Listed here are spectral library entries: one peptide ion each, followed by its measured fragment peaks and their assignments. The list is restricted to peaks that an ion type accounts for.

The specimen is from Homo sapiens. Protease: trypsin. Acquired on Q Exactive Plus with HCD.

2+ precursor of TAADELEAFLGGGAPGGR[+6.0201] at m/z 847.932
173.092	40	b2
181.139	11	y1
245.077	11	int(DE)
316.113	10	int(ADE)
359.160	22	b4
375.206	25	y4-NH3
392.236	47	y4
488.198	16	b5
577.319	19	y7
583.280	11	b6-H2O
634.339	100	y8
747.423	64	y9
801.363	11	b8
894.491	67	y10
965.529	70	y11
1094.573	77	y12
1207.655	35	y13
1336.688	13	y14
1451.732	18	y15
Est. probability: 99%

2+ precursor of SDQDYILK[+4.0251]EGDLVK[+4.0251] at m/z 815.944
151.138	95	y1
175.071	19	a2
203.066	36	b2
244.093	56	int(DQ)
250.206	38	y2
279.098	15	int(DY)
331.124	31	b3
359.122	15	int(DQD)
363.291	26	y3
428.139	14	b4-H2O
446.151	88	b4
535.337	29	y5
581.218	31	a5
609.214	53	b5
646.376	29	y6-H2O
664.379	53	y6
722.295	27	b6
796.499	79	y7
807.434	15	parent-NH3 2+
909.582	100	y8
1022.672	64	y9
1185.733	41	y10
1268.604	32	b11
1300.769	27	y11
Est. probability: 99%

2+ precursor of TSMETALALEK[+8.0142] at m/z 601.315
137.117	14	y1-H2O
155.127	21	y1
161.092	100	a2
171.077	20	b2-H2O
173.093	8	int(TA)
185.129	13	int(AL)
189.087	73	b2
191.085	27	int(SM-CO)
219.080	14	int(SM)
233.095	20	int(ME-CO)
256.167	8	int(ALA)
261.091	26	int(ME)
266.159	18	y2-H2O
284.169	21	y2
286.177	12	int(TAL)
302.116	27	b3-H2O
320.127	8	b3
348.123	6	int(SME)
357.215	16	int(TALA)
362.138	7	int(MET)
397.258	31	y3
449.171	7	b4
498.273	8	y9-H2O 2+
581.380	28	y5
652.413	40	y6
753.461	93	y7
864.492	25	y8-H2O
882.503	91	y8
1013.544	46	y9
1100.572	14	y10
Est. probability: 99%

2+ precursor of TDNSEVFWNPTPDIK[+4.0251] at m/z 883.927
151.138	41	y1
217.081	35	b2
264.222	37	y2
331.125	37	b3
476.303	100	y4
674.404	86	y6
788.450	51	y7
974.524	51	y8
1121.592	78	y9
Est. probability: 99%